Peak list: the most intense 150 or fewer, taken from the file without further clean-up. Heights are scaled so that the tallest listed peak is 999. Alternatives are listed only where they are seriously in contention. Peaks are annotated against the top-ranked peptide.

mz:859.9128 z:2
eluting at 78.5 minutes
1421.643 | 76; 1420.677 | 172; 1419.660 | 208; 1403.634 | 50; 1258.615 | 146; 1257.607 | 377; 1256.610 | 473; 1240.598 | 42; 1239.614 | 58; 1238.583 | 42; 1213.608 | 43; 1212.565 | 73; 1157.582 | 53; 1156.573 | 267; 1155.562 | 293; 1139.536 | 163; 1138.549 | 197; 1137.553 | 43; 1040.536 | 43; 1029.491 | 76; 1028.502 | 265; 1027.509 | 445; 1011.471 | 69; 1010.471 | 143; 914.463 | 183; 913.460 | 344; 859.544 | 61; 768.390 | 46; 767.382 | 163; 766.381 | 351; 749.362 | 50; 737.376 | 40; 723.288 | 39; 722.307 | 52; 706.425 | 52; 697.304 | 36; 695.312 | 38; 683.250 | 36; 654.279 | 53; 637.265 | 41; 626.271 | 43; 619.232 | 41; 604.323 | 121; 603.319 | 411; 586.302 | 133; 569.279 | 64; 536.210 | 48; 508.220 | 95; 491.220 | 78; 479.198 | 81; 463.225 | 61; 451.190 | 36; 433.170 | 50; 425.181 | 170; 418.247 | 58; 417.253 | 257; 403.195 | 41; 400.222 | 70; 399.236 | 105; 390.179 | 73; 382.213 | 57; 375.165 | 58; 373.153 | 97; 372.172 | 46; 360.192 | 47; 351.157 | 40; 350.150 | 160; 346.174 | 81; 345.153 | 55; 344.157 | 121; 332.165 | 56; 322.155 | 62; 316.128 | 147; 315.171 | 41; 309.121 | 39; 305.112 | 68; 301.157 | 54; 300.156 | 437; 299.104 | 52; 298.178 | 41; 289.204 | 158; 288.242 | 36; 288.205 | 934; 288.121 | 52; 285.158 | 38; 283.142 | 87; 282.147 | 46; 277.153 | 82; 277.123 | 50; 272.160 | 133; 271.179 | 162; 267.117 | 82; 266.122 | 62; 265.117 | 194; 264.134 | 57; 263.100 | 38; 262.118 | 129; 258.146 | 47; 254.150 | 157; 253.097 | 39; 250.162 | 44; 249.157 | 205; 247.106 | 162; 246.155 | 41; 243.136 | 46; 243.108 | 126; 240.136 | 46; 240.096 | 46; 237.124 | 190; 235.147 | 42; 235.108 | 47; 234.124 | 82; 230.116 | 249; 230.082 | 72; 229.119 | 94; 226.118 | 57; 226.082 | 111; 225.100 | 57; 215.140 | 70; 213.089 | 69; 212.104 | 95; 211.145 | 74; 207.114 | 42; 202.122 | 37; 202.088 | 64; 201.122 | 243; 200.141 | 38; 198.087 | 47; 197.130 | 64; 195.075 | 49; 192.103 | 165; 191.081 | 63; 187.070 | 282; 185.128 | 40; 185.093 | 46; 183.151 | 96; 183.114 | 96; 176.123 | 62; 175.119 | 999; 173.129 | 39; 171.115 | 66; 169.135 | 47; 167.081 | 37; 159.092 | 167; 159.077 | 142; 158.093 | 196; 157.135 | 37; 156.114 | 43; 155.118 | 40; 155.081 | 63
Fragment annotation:
  175.119 y1
  288.205 y2
  417.253 y3
  603.319 y4
  766.381 y5
  913.460 y6
  1027.509 y7
  1155.562 y8
  1256.610 y9
  1419.660 y10
  187.070 b2
  300.156 b3
  463.225 b4
  158.093 y1-NH3
  271.179 y2-NH3
  399.236 y3-H2O
  400.222 y3-NH3
  586.302 y4-NH3
  749.362 y5-NH3
  1010.471 y7-NH3
  1137.553 y8-H2O
  1138.549 y8-NH3
  569.279 y8-H2O²⁺
  1238.583 y9-H2O
  282.147 b3-H2O
  159.077 a2
  272.160 a3
  201.122 int. DI-CO
  212.104 int. TQ-H2O
  215.140 int. EL-CO
  229.119 int. DI
  230.116 int. TQ
  234.124 int. NF-CO
  237.124 int. YT-CO
  243.108 int. QN
  243.136 int. EL
  262.118 int. NF
  265.117 int. YT
  277.153 int. IY
  316.128 int. WE
  322.155 int. YW-CO
  344.157 int. TQN
  350.150 int. YW
  390.179 int. QNF
  425.181 int. NFY
  159.092 imm W
  176.123 y1 isotope
  266.122 int. YT isotope
  301.157 b3 isotope
  351.157 int. YW isotope
  604.323 y4 isotope
  767.382 y5 isotope
  768.390 y5 2nd isotope
  914.463 y6 isotope
  1011.471 y7-NH3 isotope
  1156.573 y8 isotope
  1157.582 y8 2nd isotope
  1257.607 y9 isotope
  1258.615 y9 2nd isotope
Peptide matches: {"ADIYTQNFYWELR": "99%"}
Modified residues: none | Chemical formula: C81H111N19O23 | Monoisotopic mass: 1717.8100 Da | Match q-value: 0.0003 | Protein: Cholesterol side-chain cleavage enzyme, mitochondrial (CYP11A1, P05108) | Taxon: Homo sapiens

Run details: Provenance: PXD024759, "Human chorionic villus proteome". Species sampled: Homo sapiens. enzyme=trypsin. Mass spectrometer: Q Exactive.